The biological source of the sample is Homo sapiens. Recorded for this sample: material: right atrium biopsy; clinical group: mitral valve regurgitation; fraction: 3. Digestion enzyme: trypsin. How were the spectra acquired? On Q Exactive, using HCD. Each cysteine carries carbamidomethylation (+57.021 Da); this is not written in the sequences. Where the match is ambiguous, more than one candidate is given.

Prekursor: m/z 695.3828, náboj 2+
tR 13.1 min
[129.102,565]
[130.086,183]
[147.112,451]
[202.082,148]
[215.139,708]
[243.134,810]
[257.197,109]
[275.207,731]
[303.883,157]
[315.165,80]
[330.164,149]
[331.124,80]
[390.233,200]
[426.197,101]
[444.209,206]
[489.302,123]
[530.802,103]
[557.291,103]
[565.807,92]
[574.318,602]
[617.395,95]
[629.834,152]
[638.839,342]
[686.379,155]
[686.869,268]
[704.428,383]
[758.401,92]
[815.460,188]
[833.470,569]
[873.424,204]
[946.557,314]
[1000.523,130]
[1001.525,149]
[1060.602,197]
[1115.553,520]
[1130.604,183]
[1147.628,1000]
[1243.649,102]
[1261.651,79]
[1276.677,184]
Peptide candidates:
1) IESNLESKVDKK, 0.99
Modified residues: none; Molecular formula: C59H104N16O22; Bond coverage: 11 of 11; Observed mass: 1388.751 Da; Residues the ladder does not order: none
Assignments: {"y1+": 147.112, "y2+": 275.207, "y3+": 390.233, "y4+": 489.302, "y5+": 617.395, "y6+": 704.428, "y7+": 833.470, "y8+": 946.557, "y9+": 1060.602, "y9++": 530.802, "y10+": 1147.628, "y10++": 574.318, "y11+": 1276.677, "y11++": 638.839, "b2+": 243.134, "b3+": 330.164, "b4+": 444.209, "b5+": 557.291, "b9+": 1000.523, "b10+": 1115.553, "b11+": 1243.649, "y1-H2O+": 129.102, "y1-NH3+": 130.086, "y2-H2O+": 257.197, "y7-H2O+": 815.460, "y10-NH3+": 1130.604, "y10-NH3++": 565.807, "y11-H2O++": 629.834, "b4-H2O+": 426.197, "a2+": 215.139, "precursor-H2O++": 686.379, "precursor-NH3++": 686.869, "SN internal": 202.082, "SNL internal": 315.165, "ESN internal": 331.124, "b9+ isotope": 1001.525}